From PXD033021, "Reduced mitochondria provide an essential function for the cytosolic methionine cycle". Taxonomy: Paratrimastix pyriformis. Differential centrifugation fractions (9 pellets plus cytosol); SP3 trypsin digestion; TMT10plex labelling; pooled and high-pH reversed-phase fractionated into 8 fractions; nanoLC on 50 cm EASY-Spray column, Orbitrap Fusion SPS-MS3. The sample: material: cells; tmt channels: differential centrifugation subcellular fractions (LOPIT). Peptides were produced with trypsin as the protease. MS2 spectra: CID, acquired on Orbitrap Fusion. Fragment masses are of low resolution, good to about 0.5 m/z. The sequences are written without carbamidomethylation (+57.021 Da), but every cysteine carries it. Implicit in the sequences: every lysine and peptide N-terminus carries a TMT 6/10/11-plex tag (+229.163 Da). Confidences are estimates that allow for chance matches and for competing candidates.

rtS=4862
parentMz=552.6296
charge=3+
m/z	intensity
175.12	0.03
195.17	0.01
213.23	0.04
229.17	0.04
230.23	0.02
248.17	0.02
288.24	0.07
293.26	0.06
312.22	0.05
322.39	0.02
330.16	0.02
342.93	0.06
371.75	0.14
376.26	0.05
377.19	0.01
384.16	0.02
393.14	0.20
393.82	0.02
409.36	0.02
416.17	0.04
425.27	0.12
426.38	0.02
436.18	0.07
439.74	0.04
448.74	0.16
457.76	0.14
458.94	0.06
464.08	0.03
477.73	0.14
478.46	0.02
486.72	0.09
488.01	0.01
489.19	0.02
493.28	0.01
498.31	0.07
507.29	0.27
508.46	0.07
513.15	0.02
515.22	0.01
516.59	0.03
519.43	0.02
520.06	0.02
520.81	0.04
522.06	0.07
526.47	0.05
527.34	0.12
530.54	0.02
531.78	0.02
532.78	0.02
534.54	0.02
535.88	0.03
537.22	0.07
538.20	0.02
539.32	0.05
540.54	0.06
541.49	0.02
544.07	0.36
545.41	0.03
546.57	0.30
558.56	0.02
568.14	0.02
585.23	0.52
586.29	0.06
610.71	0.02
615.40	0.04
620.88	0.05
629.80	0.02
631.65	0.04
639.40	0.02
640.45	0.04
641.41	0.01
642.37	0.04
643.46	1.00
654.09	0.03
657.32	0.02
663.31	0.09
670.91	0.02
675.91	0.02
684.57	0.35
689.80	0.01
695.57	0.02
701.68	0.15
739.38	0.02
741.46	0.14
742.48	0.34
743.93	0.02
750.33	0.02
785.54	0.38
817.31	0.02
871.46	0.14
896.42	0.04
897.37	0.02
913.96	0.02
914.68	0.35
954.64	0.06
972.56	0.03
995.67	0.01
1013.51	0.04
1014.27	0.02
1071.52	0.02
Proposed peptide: ADAGVVETVCHLR
Probability correct: 0.99
PTMs: only the fixed ones
Formula: C67[13C]4H119N20[15N]O22S
Monoisotopic mass: 1654.8664 Da
Error: +0.4 ppm
Share of listed intensity explained: 70%
Cleavages seen: 9 of 12
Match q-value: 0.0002
Protein: N-acetyl-D-glucosamine kinase (PAPYR_4135, A0ABQ8UMP5)
Observed mass: 1654.867 Da
Interpreted peaks:
ion	m/z
b5	643.46
y4 or y10^2	585.23
y6	785.54
b4	544.07
y5	684.57
y7	914.68
b6	742.48
precursor-18^3	546.57
y8^2	507.29
y6^2	393.14
y7-18^2	448.74
b12^2	741.46
b7	871.46
b8-18^2	477.73
y7^2	457.76
b6^2 or y9^3	371.75
b9-18^2 or b4-17	527.34
y3	425.27
b8^2	486.72
y2	288.24
y11^2	620.88
b2	416.17
y8	1013.51
y1	175.12
b8	972.56
y3 isotope	426.38